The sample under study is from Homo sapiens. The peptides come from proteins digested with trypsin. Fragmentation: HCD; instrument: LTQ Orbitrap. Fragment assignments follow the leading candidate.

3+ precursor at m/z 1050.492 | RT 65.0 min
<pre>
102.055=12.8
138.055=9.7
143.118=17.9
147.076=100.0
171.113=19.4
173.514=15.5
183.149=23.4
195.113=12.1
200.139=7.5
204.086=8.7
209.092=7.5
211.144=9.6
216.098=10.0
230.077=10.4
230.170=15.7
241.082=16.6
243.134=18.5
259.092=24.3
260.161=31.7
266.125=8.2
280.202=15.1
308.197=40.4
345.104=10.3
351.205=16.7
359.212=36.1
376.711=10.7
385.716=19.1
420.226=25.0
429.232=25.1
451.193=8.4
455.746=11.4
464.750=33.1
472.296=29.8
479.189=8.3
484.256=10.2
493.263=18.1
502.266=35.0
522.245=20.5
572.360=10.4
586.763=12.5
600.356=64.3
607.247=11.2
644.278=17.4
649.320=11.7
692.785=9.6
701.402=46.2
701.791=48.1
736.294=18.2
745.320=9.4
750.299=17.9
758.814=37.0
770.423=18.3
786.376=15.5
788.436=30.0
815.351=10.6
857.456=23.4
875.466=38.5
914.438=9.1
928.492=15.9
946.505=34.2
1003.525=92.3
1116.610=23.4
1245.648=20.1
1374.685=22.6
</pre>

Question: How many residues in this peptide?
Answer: Number of residues: 26.

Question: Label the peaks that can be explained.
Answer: 147.076 [y1 +Q], 260.161 [y2 +L], 359.212 [b1 +(+229.16)-E], 472.296 [b2 +L], 600.356 [b3 +Q], 701.402 [b4 +T], 788.436 [b5 +S], 875.466 [b6 +S], 946.505 [b7 +A], 1003.525 [b8 +G], 1116.610 [b9 +L], 1245.648 [b10 +E], 1374.685 [b11 +E], 243.134 [y2-NH3], 770.423 [b5-H2O], 857.456 [b6-H2O], 928.492 [b7-H2O], 572.360 [a3], 143.118 [GL-CO internal], 171.113 [GL internal], 183.149 [PL-CO internal], 195.113 [PP internal], 211.144 [PL internal], 216.098 [SAG internal], 230.077 [DN internal], 241.082 [EE-H2O internal], 259.092 [EE internal], 266.125 [HQ internal], 308.197 [PPL internal], 345.104 [DDN internal], 479.189 [PEDH internal], 607.247 [PEDHQ internal], 649.320 [PPLPED internal], 736.294 [PEDHQE internal], 102.055 [immonium E], 230.170 [tag ion]

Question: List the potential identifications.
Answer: (+229.16)-ELQTSSAGLEEPPLPEDHQEEDDNLQ
Est. probability: 99%

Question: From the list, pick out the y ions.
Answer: y1 and y2.

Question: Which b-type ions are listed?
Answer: b1, b2, b3, b4, b5, b6, b7, b8, b9, b10 and b11.